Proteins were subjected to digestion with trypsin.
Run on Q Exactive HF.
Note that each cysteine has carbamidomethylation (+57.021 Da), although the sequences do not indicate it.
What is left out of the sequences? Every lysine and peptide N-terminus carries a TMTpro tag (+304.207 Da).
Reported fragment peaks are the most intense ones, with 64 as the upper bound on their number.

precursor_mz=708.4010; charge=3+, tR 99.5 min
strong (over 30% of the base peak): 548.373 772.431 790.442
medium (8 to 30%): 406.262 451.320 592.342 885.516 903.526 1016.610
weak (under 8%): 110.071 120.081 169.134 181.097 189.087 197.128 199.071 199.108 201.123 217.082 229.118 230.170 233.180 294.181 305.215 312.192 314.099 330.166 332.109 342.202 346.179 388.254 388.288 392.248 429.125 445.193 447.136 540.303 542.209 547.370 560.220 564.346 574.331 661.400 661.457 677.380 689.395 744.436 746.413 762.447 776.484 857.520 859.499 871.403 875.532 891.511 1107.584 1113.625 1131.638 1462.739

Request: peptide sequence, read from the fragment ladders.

The precursor's neutral mass is 2122.181 Da, given m/z 708.4010 and charge 3+.

y ladder, read from the C-terminal end, beginning with water plus a proton (19.018):
y1 451.320: +432.302 = K(+304.21)
y2 548.373: +97.053 = P
y3 661.457: +113.084 = L/I
y4 776.484: +115.027 = D
y5 891.511: +115.027 = D
y7 1107.584: +216.073 = possibly D + T, or E + S
What is left from the last y ion to MH+: 1015.60 = an unresolved gap

b series, reading in from the N-terminus, initial value a proton (1.007):
b1 406.262: +405.255 = T with the terminal +304.21
b2 592.342: +186.080 = W
b3 689.395: +97.053 = P
b4 790.442: +101.047 = T
b5 903.526: +113.084 = L/I
b6 1016.610: +113.084 = L/I
b7 1131.638: +115.028 = D
b ion 1462.739: +331.101 = an unresolved gap
Last b ion to whole peptide (MH+, less water): 642.44 = an unresolved gap

Joining the ladders at b 1131.638 and y 891.511: 101.05 = T

Assigned peptide TWPTILDTDDIPK, theoretical mass 2122.181 Da. Telling L from I takes more than these masses.

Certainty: almost certain, 99%
What each peak is: 181.097 PT-H2O internal, 189.087 DT-CO internal, 199.071 DT-H2O internal, 199.108 PT internal, 201.123 LD-CO internal, 217.082 DT internal, 229.118 LD internal, 294.181 PTI-H2O internal, 305.215 intact tag, 312.192 PTI internal, 314.099 DTD-H2O internal, 330.166 LDT internal, 332.109 DTD internal, 342.202 ILD internal, 406.262 b1, 445.193 LDTD internal, 447.136 DTDD internal, 451.320 y1, 540.303 PTILD internal, 548.373 y2, 564.346 a2, 574.331 b2-H2O, 592.342 b2, 661.400 a3, 661.457 y3, 689.395 b3, 762.447 a4, 772.431 b4-H2O, 776.484 y4, 790.442 b4, 875.532 a5, 885.516 b5-H2O, 891.511 y5, 903.526 b5, 1016.610 b6, 1107.584 y7, 1113.625 b7-H2O, 1131.638 b7, 1462.739 b10